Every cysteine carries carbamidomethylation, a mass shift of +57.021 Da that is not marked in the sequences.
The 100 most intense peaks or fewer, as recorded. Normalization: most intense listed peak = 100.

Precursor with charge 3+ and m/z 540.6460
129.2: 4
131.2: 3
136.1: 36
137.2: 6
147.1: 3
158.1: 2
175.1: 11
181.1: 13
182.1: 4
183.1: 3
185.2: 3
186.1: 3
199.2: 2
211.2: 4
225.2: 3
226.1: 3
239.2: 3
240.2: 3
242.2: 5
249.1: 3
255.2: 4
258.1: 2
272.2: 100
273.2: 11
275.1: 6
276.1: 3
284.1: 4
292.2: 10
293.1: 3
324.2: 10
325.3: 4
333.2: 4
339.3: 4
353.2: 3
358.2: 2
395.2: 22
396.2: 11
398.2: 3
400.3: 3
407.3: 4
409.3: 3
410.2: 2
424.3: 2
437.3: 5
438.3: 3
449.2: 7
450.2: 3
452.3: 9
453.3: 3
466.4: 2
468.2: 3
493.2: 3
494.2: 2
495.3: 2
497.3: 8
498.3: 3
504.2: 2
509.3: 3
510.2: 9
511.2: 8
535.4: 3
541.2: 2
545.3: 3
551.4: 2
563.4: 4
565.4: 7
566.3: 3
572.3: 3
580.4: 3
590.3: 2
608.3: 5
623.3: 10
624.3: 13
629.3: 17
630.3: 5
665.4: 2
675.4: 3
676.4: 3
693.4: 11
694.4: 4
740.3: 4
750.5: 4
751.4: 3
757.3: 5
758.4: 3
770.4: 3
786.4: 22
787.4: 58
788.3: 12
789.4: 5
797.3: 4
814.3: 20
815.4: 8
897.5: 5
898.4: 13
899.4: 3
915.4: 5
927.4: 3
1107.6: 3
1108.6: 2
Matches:
1. IQKPLLIGQGANDPR, 99%
Mods: none
Calculated monoisotopic mass: 1618.9155 Da
Precursor error: +0.4 ppm
Matched intensity: 33%
Backbone bonds with an ion: 9 of 14
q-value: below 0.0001
Fragment annotation: 158.1 y1-NH3, 175.1 y1, 242.2 b2, 255.2 y2-NH3, 272.2 y2, 353.2 b3-NH3, 395.2 b7-NH3 2+ or b7-H2O 2+, 563.4 b5-NH3, 572.3 y5, 580.4 b5, 629.3 y6, 630.3 y6 iso1, 693.4 b6, 694.4 b6 iso1, 757.3 y7, 814.3 y8, 815.4 y8 iso1, 927.4 y9

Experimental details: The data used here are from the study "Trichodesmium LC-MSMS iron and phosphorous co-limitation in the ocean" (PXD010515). The sample is from Trichodesmium erythraeum IMS101. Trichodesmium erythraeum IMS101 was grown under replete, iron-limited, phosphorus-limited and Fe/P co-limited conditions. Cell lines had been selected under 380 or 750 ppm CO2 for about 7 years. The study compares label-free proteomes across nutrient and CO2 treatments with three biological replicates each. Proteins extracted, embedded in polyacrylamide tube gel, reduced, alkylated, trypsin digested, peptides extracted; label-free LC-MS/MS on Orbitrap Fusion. Sample conditions: strain: IMS101. Proteins were subjected to digestion with trypsin. Mass spectrometer used: Orbitrap Fusion. Fragment m/z values are accurate only to about 0.5.